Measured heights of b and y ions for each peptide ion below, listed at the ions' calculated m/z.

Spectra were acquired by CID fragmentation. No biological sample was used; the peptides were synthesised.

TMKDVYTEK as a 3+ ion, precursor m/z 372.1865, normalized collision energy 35
147.11 18 y1
189.11 7 y3(2+)
233.10 20 b2
238.61 4 b4(2+)
270.64 43 y4(2+)
276.16 8 y2
288.15 15 b5(2+)
320.17 5 y5(2+)
361.19 61 b3
377.20 46 y3
377.68 14 y6(2+)
420.20 12 b7(2+)
441.73 100 y7(2+)
476.22 22 b4
484.72 8 b8(2+)
507.25 96 y8(2+)
540.27 48 y4
575.29 44 b5
639.33 4 y5
738.35 4 b6
754.36 5 y6

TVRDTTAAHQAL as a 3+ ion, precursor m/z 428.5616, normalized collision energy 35
132.10 3 y1
201.12 1 b2
287.15 1 b5(2+)
305.67 9 y6(2+)
337.68 7 b6(2+)
356.19 3 y7(2+)
373.20 5 b7(2+)
406.72 1 y8(2+)
468.26 2 y4
477.24 2 b9(2+)
539.29 13 y5
541.27 8 b10(2+)
542.28 11 y10(2+)
573.30 3 b5
576.79 100 b11(2+)
610.33 16 y6
674.35 5 b6

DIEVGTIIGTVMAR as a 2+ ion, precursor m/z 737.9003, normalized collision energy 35
229.12 6 b2
246.16 6 y2
358.16 17 b3
377.20 22 y3
457.23 15 b4
476.26 19 y4
509.79 2 y10(2+)
514.25 7 b5
559.32 6 y11(2+)
577.31 33 y5
615.30 20 b6
623.84 13 y12(2+)
634.33 97 y6
680.39 15 y13(2+)
728.38 54 b7
747.42 100 y7
841.47 59 b8
860.50 20 y8
898.49 22 b9
961.55 14 y9
999.54 13 b10
1018.57 42 y10
1098.60 7 b11
1117.64 14 y11
1229.64 11 b12
1246.68 2 y12
1300.68 6 b13

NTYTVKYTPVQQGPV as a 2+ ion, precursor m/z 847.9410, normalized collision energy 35
272.16 3 y3
400.22 3 y4
480.21 2 b4
528.28 13 y5
579.28 4 b5
658.86 1 y12(2+)
707.37 7 b6
712.36 6 b12(2+)
724.40 100 y7
740.40 20 y13(2+)
789.40 12 b14(2+)
790.92 7 y14(2+)
825.45 18 y8
870.44 10 b7
971.48 87 b8
988.51 9 y9
1116.60 14 y10
1167.60 18 b10
1215.67 3 y11
1295.66 13 b11
1316.72 4 y12
1423.72 14 b12
1480.74 10 b13

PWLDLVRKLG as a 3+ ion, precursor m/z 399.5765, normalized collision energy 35
159.11 2 y3(2+)
189.12 3 y2
284.14 20 b2
286.70 5 y5(2+)
317.22 2 y3
343.24 100 y6(2+)
440.76 2 b7(2+)
457.30 93 y8(2+)
473.32 4 y4
504.80 11 b8(2+)
512.25 26 b4
550.33 66 y9(2+)
561.35 3 b9(2+)
572.39 4 y5
625.33 2 b5
685.47 3 y6
800.50 4 y7

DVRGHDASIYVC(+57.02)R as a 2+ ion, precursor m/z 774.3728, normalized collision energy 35
371.20 1 b3
557.77 1 b10(2+)
565.28 8 b5
597.28 1 y4
667.33 2 y11(2+)
680.31 21 b6
710.37 3 y5
716.86 100 y12(2+)
751.35 2 b7
797.40 1 y6
868.43 29 y7
951.46 1 b9
983.46 3 y8
1114.53 1 b10
1177.54 5 y10

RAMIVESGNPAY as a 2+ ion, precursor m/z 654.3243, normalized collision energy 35
350.17 30 y3
350.69 4 b6(2+)
359.19 1 b3
464.21 2 y4
472.27 9 b4
479.74 7 b9(2+)
521.24 2 y5
528.27 28 b10(2+)
563.79 100 b11(2+)
571.34 16 b5
608.27 10 y6
700.38 14 b6
737.31 12 y7
787.41 4 b7
836.38 8 y8
844.43 4 b8
958.48 70 b9
1126.57 5 b11

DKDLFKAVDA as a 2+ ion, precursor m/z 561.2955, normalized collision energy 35
205.08 26 y2
244.13 20 b2
304.15 5 y3
325.68 1 y6(2+)
359.16 32 b3
374.21 2 b6(2+)
375.19 8 y4
382.22 1 y7(2+)
409.72 6 b7(2+)
439.73 2 y8(2+)
459.26 31 b8(2+)
472.24 40 b4
503.28 43 y5
503.78 64 y9(2+)
516.77 88 b9(2+)
619.31 31 b5
650.35 70 y6
747.40 40 b6
763.43 52 y7
818.44 14 b7
878.46 100 y8
917.51 60 b8
1032.54 2 b9

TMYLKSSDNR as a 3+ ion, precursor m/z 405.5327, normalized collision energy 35
233.10 8 b2
289.16 6 y2
353.68 4 y6(2+)
396.16 3 b3
491.75 100 y8(2+)
557.27 5 y9(2+)
578.25 2 y5